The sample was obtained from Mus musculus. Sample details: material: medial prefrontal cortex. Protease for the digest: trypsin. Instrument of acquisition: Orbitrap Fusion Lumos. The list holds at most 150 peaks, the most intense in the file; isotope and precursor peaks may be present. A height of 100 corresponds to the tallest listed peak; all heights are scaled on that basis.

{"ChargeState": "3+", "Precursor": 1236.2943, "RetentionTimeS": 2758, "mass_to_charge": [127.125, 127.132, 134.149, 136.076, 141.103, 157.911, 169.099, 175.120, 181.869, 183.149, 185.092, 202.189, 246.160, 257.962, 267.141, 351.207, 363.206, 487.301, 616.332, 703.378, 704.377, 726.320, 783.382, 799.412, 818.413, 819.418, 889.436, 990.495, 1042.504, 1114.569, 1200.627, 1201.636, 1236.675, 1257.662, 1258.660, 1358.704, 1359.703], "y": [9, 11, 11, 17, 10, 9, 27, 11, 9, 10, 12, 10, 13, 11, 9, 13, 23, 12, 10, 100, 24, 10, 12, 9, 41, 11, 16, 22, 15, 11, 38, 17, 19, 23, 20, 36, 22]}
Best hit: TTAGTYSSPPPASYSTLQAPALSVTGPITAN(deam)SEQIAR, probability 90%
Mods: deamidation on N31
Chemical formula: C161H256N42O58
Error: +6.4 ppm
Share of listed intensity explained: 76%
Backbone bonds with an ion: 11 of 36
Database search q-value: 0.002
Protein's organism: Mus musculus
Order not shown by the fragments: T1-V24, P27-I28, Q34-I35
Peak labels:
y6: 703.378
y7: 818.413
y11: 1200.627
y13: 1358.704
internal PA: 169.099
y6 isotope: 704.377
y12: 1257.662
internal PPPA: 363.206
y13 isotope: 1359.703
y9: 990.495
y12 isotope: 1258.660
imm(Y): 136.076
y11 isotope: 1201.636
y8: 889.436
b11-H2O: 1042.504
y2: 246.160
b2-H2O: 185.092
y4: 487.301
y1: 175.120
y7 isotope: 819.418
y5: 616.332
internal PA-CO: 141.103